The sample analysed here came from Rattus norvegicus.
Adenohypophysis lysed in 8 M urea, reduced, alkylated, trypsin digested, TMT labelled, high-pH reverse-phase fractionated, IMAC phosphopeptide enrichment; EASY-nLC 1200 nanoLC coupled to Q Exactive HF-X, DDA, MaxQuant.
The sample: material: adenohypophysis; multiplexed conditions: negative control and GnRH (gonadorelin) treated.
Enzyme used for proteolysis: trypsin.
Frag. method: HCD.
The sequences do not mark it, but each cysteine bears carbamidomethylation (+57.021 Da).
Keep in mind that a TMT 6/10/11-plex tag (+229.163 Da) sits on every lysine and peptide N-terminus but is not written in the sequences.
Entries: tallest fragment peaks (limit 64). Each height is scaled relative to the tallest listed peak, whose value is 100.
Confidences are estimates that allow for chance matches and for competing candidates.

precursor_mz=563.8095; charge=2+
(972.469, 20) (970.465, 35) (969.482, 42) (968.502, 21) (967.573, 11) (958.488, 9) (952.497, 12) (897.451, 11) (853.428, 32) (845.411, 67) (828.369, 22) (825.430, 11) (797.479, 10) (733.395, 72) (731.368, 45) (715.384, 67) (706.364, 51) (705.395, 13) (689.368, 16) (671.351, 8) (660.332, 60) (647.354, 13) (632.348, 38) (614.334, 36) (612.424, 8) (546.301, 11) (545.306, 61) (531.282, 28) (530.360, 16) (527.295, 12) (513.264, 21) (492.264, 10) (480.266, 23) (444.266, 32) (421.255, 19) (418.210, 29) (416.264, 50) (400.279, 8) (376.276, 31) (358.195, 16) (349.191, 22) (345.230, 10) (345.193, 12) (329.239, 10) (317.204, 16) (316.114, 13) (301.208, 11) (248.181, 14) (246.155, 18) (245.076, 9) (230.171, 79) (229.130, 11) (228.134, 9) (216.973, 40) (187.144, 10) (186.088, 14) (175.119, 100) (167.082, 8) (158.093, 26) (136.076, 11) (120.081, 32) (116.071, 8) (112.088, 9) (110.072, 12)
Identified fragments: imm(R-NH3) at 112.088, imm(F) at 120.081, imm(Y) at 136.076, y1-NH3 at 158.093, y1 at 175.119, tag ion at 230.171, b1 at 317.204, y3 at 421.255, b2 at 480.266, y5 at 647.354, b4 at 706.364, a5 at 825.430, b5 at 853.428, b6 at 952.497
Peptide: SYPEFVR [very likely, 90%]
PTMs: only the fixed ones
Molecular formula: C50[13C]4H80N11[15N]O14
Monoisotopic mass: 1125.6021 Da
Intensity explained: 27%
Bond coverage: 5 of 6
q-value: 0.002
Protein match: Ribosomal oxygenase 1 (Riox1, D3ZU57)
Position in protein: 557-563